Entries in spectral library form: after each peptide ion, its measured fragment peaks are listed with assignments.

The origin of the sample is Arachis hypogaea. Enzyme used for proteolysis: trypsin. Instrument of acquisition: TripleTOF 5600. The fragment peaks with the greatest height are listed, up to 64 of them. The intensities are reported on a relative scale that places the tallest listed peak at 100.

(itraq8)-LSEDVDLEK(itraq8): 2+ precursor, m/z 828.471
139.088 25
141.101 21
143.104 44
145.099 15
145.110 40
147.113 21
201.186 89
203.187 25
205.193 27
219.192 62
219.210 19
221.192 23
223.202 28
304.226 23
305.202 26
305.217 41
376.252 17
390.307 15 a1
418.289 87 b1
418.308 49
434.251 17
451.317 72 y1
487.313 23 b2-H2O
505.332 30 b2
535.309 17
614.367 21
648.392 29
693.426 19
693.456 39 y3
715.428 26
720.414 17
748.423 28
749.388 35
749.405 44 b4
777.423 45
786.418 19
805.888 15
808.460 32 y4
819.473 17 prec-H2O(2+)
848.446 27 b5
873.465 21
873.491 32
873.534 23
907.530 23 y5
963.484 96 b6
963.517 36
1126.516 15
1151.599 21 y7
1205.595 34 b8
1205.673 27
1223.647 15
1238.625 23 y8
1238.679 19
1239.658 17
1351.654 41
1351.715 100
1351.758 58
1352.793 19
1433.712 23
1436.699 24
1437.753 42
1638.913 35
1640.863 22
1656.817 37
Probability: 0.99

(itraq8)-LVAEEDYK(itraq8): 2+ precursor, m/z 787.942
139.092 5
141.098 6
143.100 6
143.115 4
145.105 9
147.107 4
147.120 4
149.119 5
159.106 4
161.114 4
163.114 5
175.125 5
201.185 25
203.186 4
205.194 8
219.198 25
221.202 7
223.211 5
251.146 4
305.214 13
390.291 7 a1
418.293 30 b1
418.315 6
451.312 6 y1
468.264 4
469.283 4
517.351 11
517.373 9 b2
588.371 4
588.406 12 b3
614.372 20 y2
614.398 4
659.393 4
661.385 5
698.325 6
717.432 5 b4
729.390 6 y3
846.474 6 b5
853.394 4
858.452 7 y4
877.449 6
961.495 14 b6
987.497 7 y5
1028.547 4
1058.488 6
1058.542 13 y6
1105.559 5
1106.521 9
1157.537 4
1157.583 8 y7
1157.633 5
1268.567 4
1268.653 8
1269.572 8
1269.620 19
1270.669 29
1270.713 10
1352.644 5
1356.652 5
1412.676 4
1427.692 8
1555.750 4
1574.829 100
1574.883 99
Probability: 0.99

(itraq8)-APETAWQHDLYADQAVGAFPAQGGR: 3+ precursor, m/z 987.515
110.072 17 immonium H
138.057 12
143.102 17
145.106 16
159.095 15
201.181 17
204.090 12
219.195 14
235.158 14
253.093 17 HD internal
297.156 13 PAQ internal
304.232 10
305.202 11
305.226 13
376.246 100 b1
399.204 12
417.219 10 y4
451.309 12
529.239 12 HDLY internal
568.289 27 y6-NH3
585.307 38 y6
585.333 12
602.340 10 b3
670.835 35 b9(2+)
671.350 15
714.375 11
715.317 12
732.375 24 y7
774.416 24 b5
774.445 10
803.416 23 y8
860.433 68 y9
861.408 11
959.479 14
959.513 44 y10
959.569 11
960.497 20 b6
965.406 17
965.965 13 b14(2+)
966.485 10
1030.485 10
1030.536 27 y11
1030.602 10
1078.521 9
1088.538 14
1088.581 15 b7
1141.540 13
1141.603 21
1158.587 40 y12
1158.646 15
1183.615 11
1273.619 20 y13
1273.672 13
1312.586 10
1341.640 23
1344.644 19 y14
1344.718 14
1345.667 13
1453.738 32 b10
1616.780 11 b11
1802.863 27 b13
1819.897 10
1931.898 15
2001.958 16 b15
Probability: 0.99

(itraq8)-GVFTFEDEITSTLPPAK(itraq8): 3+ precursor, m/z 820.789
133.044 10
136.078 16
141.094 12
143.099 9
145.101 14
158.098 11
161.112 12
162.097 10
175.119 18
201.184 42
213.101 9
215.138 12
217.102 11
219.196 28
223.200 10
245.080 19
254.115 12
255.088 16
259.099 17
305.205 13
305.221 15
323.223 10
345.221 15
358.731 20 y4(2+)
362.233 25 b1
381.214 12
392.150 10
418.296 35
420.246 10
433.290 11
433.317 15
451.314 43 y1
461.307 49 b2
493.189 10 TFED internal
522.352 18 y2
531.364 12
531.385 10
532.379 14
608.355 15
608.381 32 b3
619.404 33 y3
640.256 11
691.415 14 b4-H2O
709.399 17
716.424 54
716.451 100 y4
716.480 46
722.352 9
748.471 10
811.489 12
838.470 17 b5-H2O
856.486 17 b5
953.429 12
985.495 16
985.542 25 b6
1053.494 10
1100.530 23
1100.582 27
1147.540 12
1148.538 16
1149.585 20
1221.693 10
1229.580 61
1229.617 42 b8
Probability: 0.99

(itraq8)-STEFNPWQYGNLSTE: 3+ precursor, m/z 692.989
125.072 11
130.052 13 y1-H2O
136.077 26 immonium Y
141.096 8
143.091 7
145.104 6
147.109 6
148.061 36 y1
159.091 18 immonium W
161.093 6
171.075 6
172.074 10
189.090 8
201.182 12
203.186 7
219.194 6
231.097 15 y2-H2O
247.111 8
249.109 38 y2
256.146 28
259.100 6
262.119 11 FN internal
275.104 7
284.141 15
285.150 8
298.118 8
300.121 20
301.172 9
305.214 8 whole tag
315.144 6 WQ internal
318.135 7 y3-H2O
335.135 16 YGN internal
374.227 9
374.246 6
392.234 14
392.251 14 b1
401.146 8
412.195 26 PWQ internal
418.298 7
451.312 6
475.275 9 b2-H2O
475.296 6
493.287 14 b2
547.341 7
559.241 7
575.266 8
594.324 9
594.341 12 a3
604.332 11 b3-H2O
622.331 79 b3
741.396 8
741.429 8
769.391 36 b4
769.416 18
855.450 13 a5
865.429 11 b5-H2O
883.409 23
883.441 100 b5
883.471 30
884.458 17
884.494 5
980.488 6
980.493 7 b6
1121.567 6
Probability: 0.99